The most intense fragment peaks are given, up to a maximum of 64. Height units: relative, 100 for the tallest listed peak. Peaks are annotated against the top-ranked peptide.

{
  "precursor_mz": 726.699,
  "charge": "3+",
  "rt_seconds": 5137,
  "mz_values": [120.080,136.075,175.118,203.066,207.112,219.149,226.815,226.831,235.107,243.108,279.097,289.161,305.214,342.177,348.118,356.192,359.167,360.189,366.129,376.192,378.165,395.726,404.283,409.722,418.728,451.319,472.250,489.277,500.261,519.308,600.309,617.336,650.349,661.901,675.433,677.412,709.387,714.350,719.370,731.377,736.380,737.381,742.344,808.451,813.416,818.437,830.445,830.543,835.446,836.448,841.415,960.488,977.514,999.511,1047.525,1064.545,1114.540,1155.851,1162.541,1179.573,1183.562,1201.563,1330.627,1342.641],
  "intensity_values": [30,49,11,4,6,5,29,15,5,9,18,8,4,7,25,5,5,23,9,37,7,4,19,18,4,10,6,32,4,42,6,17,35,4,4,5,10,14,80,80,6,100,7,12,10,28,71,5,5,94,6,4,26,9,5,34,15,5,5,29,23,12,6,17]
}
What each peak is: 175.118 y_1, 289.161 y_2, 376.192 y_3, 489.277 y_4, 617.336 y_5, 731.377 y_6, 830.445 y_7, 977.514 y_8, 1064.545 y_9, 1179.573 y_10, 1342.641 y_11, 404.283 b_1, 519.308 b_2, 650.349 b_3, 737.381 b_4, 836.448 b_5, 999.511 b_6, 1114.540 b_7, 1201.563 b_8, 359.167 y_3-NH3, 472.250 y_4-NH3, 600.309 y_5-NH3, 714.350 y_6-NH3, 813.416 y_7-NH3, 960.488 y_8-NH3, 1047.525 y_9-NH3, 1162.541 y_10-NH3, 719.370 b_4-H2O, 818.437 b_5-H2O, 1183.562 b_8-H2O, 1330.627 b_9-H2O, 709.387 a_4, 808.451 a_5, 203.066 DS internal, 207.112 SF-CO internal, 235.107 SF internal, 243.108 NQ internal, 279.097 YD internal, 342.177 VNQ internal, 348.118 YDS-H2O internal, 356.192 NQI internal, 366.129 YDS internal, 378.165 VYD internal, 120.080 imm(F), 136.075 imm(Y), 305.214 cleaved tag
Ranked matches:
1) [+304.2071]-VDMSVYDSFVNQISNR	99%
Chemical formula: C88[13C]7H149N23[15N]2O31S
Matched intensity: 87%
Bonds covered: 15 of 15
Observed mass: 2177.075 Da

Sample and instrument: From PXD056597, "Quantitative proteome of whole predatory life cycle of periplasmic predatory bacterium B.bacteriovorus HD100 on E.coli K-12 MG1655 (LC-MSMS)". Source species: Bdellovibrio bacteriovorus HD100. Experimental condition: strain: HD100 and K-12 MG1655; material: cell pellet; genotype: wild type; medium: Ca/HEPES buffer. The digestion used trypsin. The instrument in this experiment was Orbitrap Fusion Lumos.